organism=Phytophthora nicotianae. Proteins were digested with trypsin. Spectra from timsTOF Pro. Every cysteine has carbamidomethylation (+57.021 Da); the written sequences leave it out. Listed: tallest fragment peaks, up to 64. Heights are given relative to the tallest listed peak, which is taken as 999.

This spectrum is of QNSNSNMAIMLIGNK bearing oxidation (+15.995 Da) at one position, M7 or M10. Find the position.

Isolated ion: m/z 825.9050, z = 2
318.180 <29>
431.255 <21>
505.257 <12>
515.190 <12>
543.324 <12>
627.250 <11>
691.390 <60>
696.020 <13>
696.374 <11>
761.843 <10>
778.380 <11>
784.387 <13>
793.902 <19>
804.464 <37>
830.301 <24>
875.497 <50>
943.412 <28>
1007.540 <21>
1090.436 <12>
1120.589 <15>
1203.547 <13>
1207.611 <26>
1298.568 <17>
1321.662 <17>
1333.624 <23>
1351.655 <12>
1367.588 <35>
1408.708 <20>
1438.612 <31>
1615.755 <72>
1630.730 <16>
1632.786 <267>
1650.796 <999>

Modified at M10: QNSNSNMAIM(+15.99)LIGNK. Evidence: y6 at 691.390, y7 at 804.464 and y8 at 875.497. Fits M10. Does not fit M7.

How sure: almost certain
Annotated peaks: 1650.796 = prec, 691.390 = y6, 875.497 = y8, 804.464 = y7, 318.180 = y3, 943.412 = b9-NH3, 1207.611 = y11, 830.301 = b8-NH3, 1333.624 = b12, 431.255 = y4, 1408.708 = y13, 793.902 = prec-CH4SO++, 1321.662 = y12, 1120.589 = y10, 1090.436 = b10-NH3, 627.250 = b6-H2O